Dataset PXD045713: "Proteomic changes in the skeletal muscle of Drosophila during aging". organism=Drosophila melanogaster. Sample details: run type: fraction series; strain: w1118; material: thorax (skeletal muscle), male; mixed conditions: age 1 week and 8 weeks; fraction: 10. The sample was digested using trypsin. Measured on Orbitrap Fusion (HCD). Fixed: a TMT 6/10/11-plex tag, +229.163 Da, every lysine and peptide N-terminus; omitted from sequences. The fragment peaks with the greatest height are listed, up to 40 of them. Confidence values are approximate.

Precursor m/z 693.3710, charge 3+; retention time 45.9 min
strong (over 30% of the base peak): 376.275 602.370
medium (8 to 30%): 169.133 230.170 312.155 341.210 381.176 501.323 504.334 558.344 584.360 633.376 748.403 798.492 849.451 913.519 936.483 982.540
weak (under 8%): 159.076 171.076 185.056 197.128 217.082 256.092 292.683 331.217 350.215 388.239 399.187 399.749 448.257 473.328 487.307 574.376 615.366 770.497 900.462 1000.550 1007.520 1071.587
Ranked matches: {"TGLTPVDSAASTDEQK": "99%"}
Modified residues: only the fixed ones
Calculated monoisotopic mass: 2077.0945 Da
Backbone bonds with an ion: 14 of 15
Protein: GH11341p (Rpn5, Q9V3Z4)
Peak annotations:
- SA internal, 159.08
- PV-CO internal, 169.13
- PV internal, 197.13
- TD internal, 217.08
- intact tag, 230.17
- PVD internal, 312.16
- b1, 331.22
- y1, 376.28
- b2, 388.24
- PVDS internal, 399.19
- a3, 473.33
- y2-NH3, 487.31
- b3, 501.32
- y2, 504.33
- a4, 574.38
- b4-H2O, 584.36
- b4, 602.37
- y3-H2O, 615.37
- y3, 633.38
- y4, 748.40
- a6, 770.50
- b6, 798.49
- y5, 849.45
- b7, 913.52
- y6, 936.48
- b8-H2O, 982.54
- b8, 1000.55
- y7, 1007.52
- b9, 1071.59